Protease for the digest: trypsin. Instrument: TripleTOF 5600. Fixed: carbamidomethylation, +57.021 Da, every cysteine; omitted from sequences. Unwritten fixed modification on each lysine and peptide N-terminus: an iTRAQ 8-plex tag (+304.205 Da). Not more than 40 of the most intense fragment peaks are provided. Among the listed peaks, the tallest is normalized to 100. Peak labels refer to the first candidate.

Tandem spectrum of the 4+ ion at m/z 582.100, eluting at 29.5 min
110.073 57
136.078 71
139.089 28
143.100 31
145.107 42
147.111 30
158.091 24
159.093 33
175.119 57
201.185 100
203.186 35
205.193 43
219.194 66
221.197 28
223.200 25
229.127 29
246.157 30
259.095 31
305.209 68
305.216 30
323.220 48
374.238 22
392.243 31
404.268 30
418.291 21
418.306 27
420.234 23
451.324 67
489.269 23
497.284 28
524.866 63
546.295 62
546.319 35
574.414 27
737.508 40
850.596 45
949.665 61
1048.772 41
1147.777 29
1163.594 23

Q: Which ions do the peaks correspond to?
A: {"y1 +R": 175.119, "y2 +A": 246.157, "y5 +GSV": 489.269, "y6 +G": 546.295, "b1 +K": 737.508, "b2 +L": 850.596, "b3 +V": 949.665, "b4^2 +V": 524.866, "b5^2 +V": 574.414, "y1-17": 158.091, "y2-17": 229.127, "whole tag": 305.209}

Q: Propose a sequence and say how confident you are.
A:
1. KLVVVFGATGAQGGSVAR (99%)

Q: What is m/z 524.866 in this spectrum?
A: m/z 524.866 is labelled b4^2, which refers to the first 4 residues (KLVV), charge 2+.

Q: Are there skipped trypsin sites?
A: Number missed: 1, directly after K1.

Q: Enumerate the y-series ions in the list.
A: y1, y2, y5 and y6.